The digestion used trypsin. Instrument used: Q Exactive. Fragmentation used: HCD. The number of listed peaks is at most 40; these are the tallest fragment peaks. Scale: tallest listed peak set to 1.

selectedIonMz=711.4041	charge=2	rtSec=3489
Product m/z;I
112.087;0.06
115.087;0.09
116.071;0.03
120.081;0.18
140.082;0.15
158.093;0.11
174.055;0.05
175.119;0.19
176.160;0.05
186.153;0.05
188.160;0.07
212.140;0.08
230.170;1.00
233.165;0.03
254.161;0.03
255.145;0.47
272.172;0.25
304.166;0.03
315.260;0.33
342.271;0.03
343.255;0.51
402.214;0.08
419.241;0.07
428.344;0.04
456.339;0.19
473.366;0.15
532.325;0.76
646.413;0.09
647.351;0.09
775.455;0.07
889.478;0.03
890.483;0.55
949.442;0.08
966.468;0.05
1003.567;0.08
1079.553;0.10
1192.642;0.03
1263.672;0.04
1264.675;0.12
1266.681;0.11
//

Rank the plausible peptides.
(+229.16)-IIW(+3.99)EDIFPR
P(correct): 90%

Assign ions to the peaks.
ion	m/z
R-NH3 immonium	112.087
F immonium	120.081
y1-NH3	158.093
y1	175.119
tag ion	230.170
y2-H2O	254.161
y2-NH3	255.145
y2	272.172
int IW(+3.99)	304.166
a1	315.260
b1	343.255
y3-NH3	402.214
y3	419.241
a2	428.344
b2	456.339
y4	532.325
b3	646.413
y5	647.351
b4	775.455
b5	890.483
y7-NH3	949.442
y7	966.468
b6	1003.567
y8	1079.553